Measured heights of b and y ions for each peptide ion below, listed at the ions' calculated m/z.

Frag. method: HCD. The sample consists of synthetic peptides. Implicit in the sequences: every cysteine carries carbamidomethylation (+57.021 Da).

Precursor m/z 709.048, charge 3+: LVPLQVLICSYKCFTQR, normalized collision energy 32
• 175.119 — 0.136 = y1
• 213.160 — 0.296 = b2
• 303.178 — 0.023 = y2
• 310.213 — 0.025 = b3
• 404.225 — 0.053 = y3
• 545.261 — 0.046 = y8^2+
• 551.355 — 0.167 = b5
• 625.276 — 0.249 = y9^2+
• 681.818 — 0.322 = y10^2+
• 711.324 — 0.272 = y5
• 738.360 — 0.538 = y11^2+
• 787.895 — 0.657 = y12^2+
• 839.419 — 0.153 = y6
• 851.924 — 1.000 = y13^2+
• 908.466 — 0.488 = y14^2+
• 956.992 — 0.813 = y15^2+
• 1002.483 — 0.093 = y7
• 1006.526 — 0.023 = y16^2+
• 1089.515 — 0.182 = y8
• 1249.545 — 0.375 = y9
• 1362.629 — 0.208 = y10
• 1475.713 — 0.163 = y11
• 1574.782 — 0.042 = y12

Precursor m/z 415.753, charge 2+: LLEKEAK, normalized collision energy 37
• 147.113 — 1.000 = y1
• 218.150 — 0.222 = y2
• 227.175 — 0.039 = b2
• 347.193 — 0.179 = y3
• 475.287 — 0.154 = y4
• 604.330 — 0.183 = y5
• 717.414 — 0.208 = y6

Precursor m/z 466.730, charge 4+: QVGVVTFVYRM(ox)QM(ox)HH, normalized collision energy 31
• 156.077 — 1.000 = y1
• 228.134 — 0.098 = b2
• 285.156 — 0.087 = b3
• 293.136 — 0.024 = y2
• 378.504 — 0.027 = y8^3+
• 384.224 — 0.218 = b4
• 427.527 — 0.016 = y9^3+
• 436.187 — 0.028 = y6^2+
• 483.293 — 0.095 = b5
• 494.232 — 0.017 = y11^3+
• 517.718 — 0.293 = y7^2+
• 567.253 — 0.305 = y8^2+
• 640.787 — 0.354 = y9^2+
• 691.311 — 0.194 = y10^2+
• 731.409 — 0.019 = b7
• 740.845 — 0.066 = y11^2+

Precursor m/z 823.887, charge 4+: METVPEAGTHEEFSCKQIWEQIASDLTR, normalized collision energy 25
• 175.119 — 0.037 = y1
• 261.090 — 0.351 = b2
• 276.167 — 0.009 = y2
• 362.138 — 0.326 = b3
• 389.251 — 0.049 = y3
• 461.206 — 0.072 = b4
• 504.278 — 0.031 = y4
• 591.310 — 0.101 = y5
• 662.347 — 0.200 = y6
• 687.302 — 0.048 = b6
• 775.431 — 0.111 = y7
• 869.415 — 0.055 = y22^3+
• 874.443 — 0.015 = y14^2+
• 901.412 — 0.052 = b23^3+
• 903.489 — 0.103 = y8
• 912.429 — 0.024 = y23^3+
• 917.959 — 0.021 = y15^2+
• 944.780 — 1.000 = y24^3+
• 977.803 — 0.050 = y25^3+
• 991.494 — 0.027 = y16^2+
• 1011.485 — 0.087 = y26^3+
• 1032.532 — 0.103 = y9
• 1054.500 — 0.032 = y27^3+
• 1120.536 — 0.025 = y18^2+
• 1189.066 — 0.022 = y19^2+
• 1218.611 — 0.132 = y10
• 1268.100 — 0.015 = y21^2+
• 1303.619 — 0.012 = y22^2+
• 1331.695 — 0.028 = y11
• 1368.140 — 0.009 = y23^2+
• 1416.667 — 0.053 = y24^2+
• 1459.754 — 0.015 = y12

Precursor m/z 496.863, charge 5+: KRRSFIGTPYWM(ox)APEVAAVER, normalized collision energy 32
• 175.119 — 0.483 = y1
• 202.119 — 0.056 = y3^2+
• 237.637 — 0.052 = y4^2+
• 273.156 — 0.046 = y5^2+
• 304.162 — 0.357 = y2
• 316.191 — 0.020 = b8^3+
• 348.542 — 0.018 = b9^3+
• 402.896 — 0.017 = b10^3+
• 403.230 — 0.585 = y3
• 423.259 — 0.036 = b7^2+
• 435.738 — 0.128 = y8^2+
• 464.923 — 0.091 = b11^3+
• 471.256 — 0.037 = y9^2+
• 473.783 — 0.395 = b8^2+
• 474.267 — 1.000 = y4
• 513.935 — 0.168 = b12^3+
• 522.309 — 0.033 = b9^2+
• 537.614 — 0.044 = b13^3+
• 544.774 — 0.016 = y10^2+
• 545.304 — 0.584 = y5
• 569.964 — 0.055 = b14^3+
• 603.841 — 0.640 = b10^2+
• 612.979 — 0.082 = b15^3+
• 644.373 — 0.144 = y6
• 696.880 — 0.301 = b11^2+
• 770.398 — 0.219 = b12^2+
• 773.415 — 0.059 = y7
• 805.917 — 0.326 = b13^2+
• 870.468 — 0.144 = y8
• 918.964 — 0.126 = b15^2+
• 941.505 — 0.056 = y9

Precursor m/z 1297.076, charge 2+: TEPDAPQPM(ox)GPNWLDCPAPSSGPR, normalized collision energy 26
• 514.214 — 0.201 = b5
• 600.310 — 0.332 = y6
• 739.326 — 0.283 = b7
• 768.400 — 0.230 = y8
• 927.917 — 0.213 = y17^2+
• 928.431 — 1.000 = y9
• 983.414 — 0.054 = b9
• 1040.472 — 0.408 = y19^2+
• 1043.458 — 0.137 = y10
• 1075.991 — 0.063 = y20^2+
• 1156.542 — 0.135 = y11
• 1182.031 — 0.196 = y22^2+
• 1610.738 — 0.046 = y15
• 1854.826 — 0.141 = y17